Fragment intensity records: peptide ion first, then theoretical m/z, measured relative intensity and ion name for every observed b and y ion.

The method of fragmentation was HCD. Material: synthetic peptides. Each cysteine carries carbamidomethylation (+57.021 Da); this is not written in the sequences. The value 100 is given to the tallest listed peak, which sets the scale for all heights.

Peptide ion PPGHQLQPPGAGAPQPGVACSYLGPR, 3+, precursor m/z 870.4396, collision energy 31
1. 1433.728 10 (b15+)
2. 1401.694 24 (y13+)
3. 1208.617 38 (b13+)
4. 1176.583 100 (y11+)
5. 1137.580 3 (b12+)
6. 1080.558 7 (b11+)
7. 1079.530 12 (y10+)
8. 1022.509 3 (y9+)
9. 926.462 12 (y19++)
10. 923.440 23 (y8+)
11. 852.403 17 (y7+)
12. 758.394 43 (b7+)
13. 701.351 7 (y13++)
14. 692.373 7 (y6+)
15. 630.336 3 (b6+)
16. 604.812 4 (b13++)
17. 588.795 41 (y11++)
18. 569.294 16 (b12++)
19. 540.783 7 (b11++)
20. 517.252 3 (b5+)
21. 505.264 3 (b10++)
22. 379.701 3 (b7++)
23. 329.193 2 (y3+)
24. 252.134 2 (b3+)
25. 175.119 3 (y1+)

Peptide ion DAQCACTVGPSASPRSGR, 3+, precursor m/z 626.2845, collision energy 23
1. 963.366 1 (b9+)
2. 906.344 3 (b8+)
3. 845.891 13 (y16++)
4. 807.276 2 (b7+)
5. 781.862 100 (y15++)
6. 706.228 3 (b6+)
7. 701.846 67 (y14++)
8. 666.328 73 (y13++)
9. 586.313 30 (y12++)
10. 546.198 9 (b5+)
11. 535.789 18 (y11++)
12. 486.254 63 (y10++)
13. 475.161 11 (b4+)
14. 457.744 11 (y9++)
15. 330.183 3 (y6++)
16. 315.130 14 (b3+)
17. 187.071 10 (b2+)

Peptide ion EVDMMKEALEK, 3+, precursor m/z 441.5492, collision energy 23
1. 848.455 3 (y7+)
2. 717.414 5 (y6+)
3. 597.299 6 (y10++)
4. 589.319 13 (y5+)
5. 547.765 100 (y9++)
6. 490.251 35 (y8++)
7. 460.277 14 (y4+)
8. 424.731 46 (y7++)
9. 389.239 12 (y3+)
10. 359.211 20 (y6++)
11. 276.155 4 (y2+)
12. 230.642 2 (y4++)
13. 195.123 2 (y3++)
14. 147.113 6 (y1+)

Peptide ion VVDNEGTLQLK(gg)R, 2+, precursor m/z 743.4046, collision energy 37
1. 1386.734 3 (y11+)
2. 1287.665 53 (y10+)
3. 1172.638 27 (y9+)
4. 1058.595 26 (y8+)
5. 929.553 100 (y7+)
6. 872.531 26 (y6+)
7. 771.484 39 (y5+)
8. 658.399 37 (y4+)
9. 557.257 4 (b5+)
10. 530.341 28 (y3+)
11. 428.214 3 (b4+)
12. 417.257 18 (y2+)
13. 314.171 12 (b3+)
14. 199.144 22 (b2+)
15. 175.119 37 (y1+)

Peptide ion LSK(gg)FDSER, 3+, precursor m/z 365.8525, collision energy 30
1. 653.289 100 (y5+)
2. 506.221 54 (y4+)
3. 491.733 4 (y7++)
4. 448.217 8 (y6++)
5. 443.261 2 (b3+)
6. 391.194 68 (y3+)
7. 304.162 8 (y2+)
8. 201.123 9 (b2+)
9. 196.100 2 (y3++)
10. 175.119 22 (y1+)

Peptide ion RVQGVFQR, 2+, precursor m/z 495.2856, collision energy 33
1. 833.463 66 (y7+)
2. 815.452 51 (b7+)
3. 734.394 42 (y6+)
4. 687.394 62 (b6+)
5. 606.336 25 (y5+)
6. 540.325 70 (b5+)
7. 450.246 9 (y3+)
8. 441.257 13 (b4+)
9. 384.235 9 (b3+)
10. 303.178 5 (y2+)
11. 256.177 6 (b2+)
12. 175.119 100 (y1+)

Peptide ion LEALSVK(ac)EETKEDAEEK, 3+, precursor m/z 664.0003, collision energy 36
1. 1377.638 31 (y11+)
2. 1207.532 46 (y10+)
3. 1078.490 25 (y9+)
4. 949.447 22 (y8+)
5. 874.433 23 (y15++)
6. 848.400 15 (y7+)
7. 838.915 7 (y14++)
8. 782.373 39 (y13++)
9. 738.857 21 (y12++)
10. 720.305 14 (y6+)
11. 689.323 47 (y11++)
12. 591.262 7 (y5+)
13. 476.235 18 (y4+)
14. 314.171 34 (b3+)
15. 276.155 21 (y2+)
16. 243.134 100 (b2+)
17. 147.113 33 (y1+)

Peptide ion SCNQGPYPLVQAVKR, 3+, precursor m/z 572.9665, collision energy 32
1. 1227.721 16 (y11+)
2. 1170.699 9 (y10+)
3. 1073.647 10 (y9+)
4. 910.583 100 (y8+)
5. 815.430 2 (y14++)
6. 813.531 15 (y7+)
7. 807.309 5 (b7+)
8. 735.415 24 (y13++)
9. 700.446 37 (y6+)
10. 678.393 8 (y12++)
11. 614.364 63 (y11++)
12. 601.378 38 (y5+)
13. 585.853 24 (y10++)
14. 547.193 9 (b5+)
15. 537.327 10 (y9++)
16. 490.171 7 (b4+)
17. 473.319 14 (y4+)
18. 455.795 83 (y8++)
19. 407.269 2 (y7++)
20. 402.282 7 (y3+)
21. 362.113 8 (b3+)
22. 350.727 2 (y6++)
23. 303.214 5 (y2+)
24. 301.193 2 (y5++)
25. 248.070 46 (b2+)
26. 175.119 20 (y1+)